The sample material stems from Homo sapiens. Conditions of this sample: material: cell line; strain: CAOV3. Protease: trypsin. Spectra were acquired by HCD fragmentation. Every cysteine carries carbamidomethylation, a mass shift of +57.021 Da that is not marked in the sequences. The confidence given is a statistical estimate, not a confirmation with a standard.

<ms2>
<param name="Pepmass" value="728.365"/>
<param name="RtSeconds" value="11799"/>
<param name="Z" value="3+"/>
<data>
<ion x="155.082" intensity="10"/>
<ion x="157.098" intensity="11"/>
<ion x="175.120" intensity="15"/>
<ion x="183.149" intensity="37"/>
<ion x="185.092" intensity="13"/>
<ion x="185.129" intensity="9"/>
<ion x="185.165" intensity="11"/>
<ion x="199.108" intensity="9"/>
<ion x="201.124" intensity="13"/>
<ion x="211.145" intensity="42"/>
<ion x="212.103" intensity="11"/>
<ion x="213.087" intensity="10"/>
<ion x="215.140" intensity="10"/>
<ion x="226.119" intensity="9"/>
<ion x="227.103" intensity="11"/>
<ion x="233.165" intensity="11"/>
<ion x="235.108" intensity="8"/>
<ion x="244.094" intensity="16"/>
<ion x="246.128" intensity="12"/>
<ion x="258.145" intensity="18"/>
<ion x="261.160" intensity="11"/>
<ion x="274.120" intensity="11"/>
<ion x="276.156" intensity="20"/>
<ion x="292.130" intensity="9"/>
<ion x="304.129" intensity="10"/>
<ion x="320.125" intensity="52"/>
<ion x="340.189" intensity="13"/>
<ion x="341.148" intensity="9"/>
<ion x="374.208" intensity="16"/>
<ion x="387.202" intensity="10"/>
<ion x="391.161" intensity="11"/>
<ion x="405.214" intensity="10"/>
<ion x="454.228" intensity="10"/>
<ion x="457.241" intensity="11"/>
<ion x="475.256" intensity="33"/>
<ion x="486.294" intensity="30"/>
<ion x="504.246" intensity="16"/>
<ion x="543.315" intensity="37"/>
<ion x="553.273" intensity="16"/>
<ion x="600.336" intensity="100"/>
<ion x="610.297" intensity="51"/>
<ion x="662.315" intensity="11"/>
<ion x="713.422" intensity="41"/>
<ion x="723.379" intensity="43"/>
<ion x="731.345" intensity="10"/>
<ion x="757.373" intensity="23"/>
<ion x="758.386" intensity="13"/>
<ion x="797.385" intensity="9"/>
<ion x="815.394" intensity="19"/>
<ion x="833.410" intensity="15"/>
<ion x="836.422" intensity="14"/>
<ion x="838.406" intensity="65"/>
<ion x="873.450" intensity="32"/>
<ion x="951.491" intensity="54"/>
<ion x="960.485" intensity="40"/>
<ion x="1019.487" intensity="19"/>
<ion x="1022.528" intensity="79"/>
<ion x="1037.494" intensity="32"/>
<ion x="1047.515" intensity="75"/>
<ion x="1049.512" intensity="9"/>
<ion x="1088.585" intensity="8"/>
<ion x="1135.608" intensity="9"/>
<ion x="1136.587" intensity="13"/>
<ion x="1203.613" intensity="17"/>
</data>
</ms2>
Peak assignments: 155.082 -> int GP, 157.098 -> int GV, 183.149 -> a2, 185.092 -> int PS, 199.108 -> int TP, 211.145 -> b2, 212.103 -> int GGP, 235.108 -> int SF, 246.128 -> int CL-28, 258.145 -> y2-18, 274.120 -> int CL, 276.156 -> y2, 292.130 -> int SFG, 340.189 -> int PLE, 374.208 -> b3, 457.241 -> b4-18, 475.256 -> b4, 486.294 -> y4, 543.315 -> y5, 600.336 -> y6, 713.422 -> y7, 797.385 -> y16-18^2, 815.394 -> b8-18, 833.410 -> b8, 873.450 -> y8, 960.485 -> y9, 1019.487 -> b10-18, 1037.494 -> b10, 1047.515 -> y10, 1203.613 -> y12
Candidate: PLYTPSSSFGVSSCLGGPLEK
Estimated confidence: high, 99%
Mods: only the fixed ones; Theoretical neutral mass: 2182.0616 Da; Intensity explained: 53%; Cleavages seen: 14 of 20; Organism: Homo sapiens; Measured neutral mass: 2182.073 Da; Residues the ladder does not order: P1-L2, P5-S8, P18-L19, E20-K21